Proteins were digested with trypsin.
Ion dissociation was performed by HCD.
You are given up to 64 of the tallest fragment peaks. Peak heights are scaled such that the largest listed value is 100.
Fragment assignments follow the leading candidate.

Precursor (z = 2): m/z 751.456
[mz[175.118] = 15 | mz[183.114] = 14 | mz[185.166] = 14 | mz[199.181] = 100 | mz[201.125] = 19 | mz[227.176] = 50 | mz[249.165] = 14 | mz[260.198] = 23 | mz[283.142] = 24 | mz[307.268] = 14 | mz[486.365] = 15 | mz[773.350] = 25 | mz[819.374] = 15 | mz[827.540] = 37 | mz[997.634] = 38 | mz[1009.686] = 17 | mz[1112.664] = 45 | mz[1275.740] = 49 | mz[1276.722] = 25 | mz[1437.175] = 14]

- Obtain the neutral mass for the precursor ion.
  1500.897 Da = 2 × (m/z − 1.00728).

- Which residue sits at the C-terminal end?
  The residue is lysine (K).

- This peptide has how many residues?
  Its length is 13 residues.

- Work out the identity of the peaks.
  a2 (199.181), b2 (227.176), y11 (1275.740), y10 (1112.664), y9 (997.634), y7 (827.540), y2 (260.198), y4 (486.365)

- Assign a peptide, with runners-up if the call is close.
  LLYDGINNLIILK
Confidence: 99%

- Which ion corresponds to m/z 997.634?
  m/z 997.634 is labelled y9, which refers to the last 9 residues (GINNLIILK), charge 1+.

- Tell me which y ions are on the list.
  y2, y4, y7, y9, y10 and y11.

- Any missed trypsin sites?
  None were missed.

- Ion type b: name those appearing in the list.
  b2.